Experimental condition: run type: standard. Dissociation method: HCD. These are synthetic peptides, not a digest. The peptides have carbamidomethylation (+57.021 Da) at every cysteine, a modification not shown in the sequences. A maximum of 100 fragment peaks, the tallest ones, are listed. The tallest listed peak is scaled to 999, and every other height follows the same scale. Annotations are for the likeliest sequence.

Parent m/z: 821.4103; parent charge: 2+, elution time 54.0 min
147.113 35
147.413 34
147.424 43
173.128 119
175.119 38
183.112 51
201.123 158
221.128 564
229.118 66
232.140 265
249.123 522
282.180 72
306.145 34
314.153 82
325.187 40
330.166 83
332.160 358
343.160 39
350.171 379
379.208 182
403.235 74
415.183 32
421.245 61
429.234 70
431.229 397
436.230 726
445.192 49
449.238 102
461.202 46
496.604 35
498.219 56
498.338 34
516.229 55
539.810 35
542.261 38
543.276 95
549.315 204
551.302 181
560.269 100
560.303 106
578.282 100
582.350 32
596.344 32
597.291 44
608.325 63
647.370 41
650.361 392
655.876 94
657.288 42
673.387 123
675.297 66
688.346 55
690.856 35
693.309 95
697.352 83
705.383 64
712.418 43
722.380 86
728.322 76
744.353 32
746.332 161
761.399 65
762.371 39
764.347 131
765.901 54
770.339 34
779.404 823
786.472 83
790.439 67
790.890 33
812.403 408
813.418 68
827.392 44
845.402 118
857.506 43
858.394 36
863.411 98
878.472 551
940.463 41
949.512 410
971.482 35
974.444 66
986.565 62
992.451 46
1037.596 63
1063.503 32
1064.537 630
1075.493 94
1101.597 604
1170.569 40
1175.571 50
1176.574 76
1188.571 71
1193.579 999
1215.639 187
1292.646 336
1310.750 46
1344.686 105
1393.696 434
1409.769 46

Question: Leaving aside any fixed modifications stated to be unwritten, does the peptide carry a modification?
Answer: Negative.

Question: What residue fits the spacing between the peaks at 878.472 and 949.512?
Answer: A residue mass of 71.037, that of alanine (A), matches the observed gap of 71.040.

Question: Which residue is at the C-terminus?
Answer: That is arginine (R).

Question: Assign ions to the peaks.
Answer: 175.119 y1 +R | 232.140 y2 +G | 379.208 y3 +F | 436.230 y4 +G | 549.315 y5 +I | 650.361 y6 +T | 779.404 y7 +E | 878.472 y8 +V | 949.512 y9 +A | 1064.537 y10 +D | 1193.579 y11 +E | 597.291 y11^2+ | 1292.646 y12 +V | 1393.696 y13 +T | 697.352 y13^2+ | 249.123 b2 +TF | 350.171 b3 +T | 449.238 b4 +V | 578.282 b5 +E | 693.309 b6 +D | 764.347 b7 +A | 863.411 b8 +V | 992.451 b9 +E | 761.399 y7-H2O | 762.371 y7-NH3 | 1175.571 y11-H2O | 688.346 y13-H2O^2+ | 332.160 b3-H2O | 431.229 b4-H2O | 560.269 b5-H2O | 675.297 b6-H2O | 746.332 b7-H2O | 845.402 b8-H2O | 974.444 b9-H2O | 1075.493 b10-H2O | 1188.571 b11-H2O | 221.128 a2 | 421.245 a4 | 812.403 p-H2O^2+ | 173.128 TV-CO internal | 183.112 TV-H2O internal | 201.123 TV internal | 229.118 VE internal | 330.166 TVE internal | 415.183 VEDA internal | 445.192 TVED internal

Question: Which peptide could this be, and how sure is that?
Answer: TFTVEDAVETIGFGR, probability 99%

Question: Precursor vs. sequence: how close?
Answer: The mass error is +0.9 ppm, as the calculated m/z is 821.4096.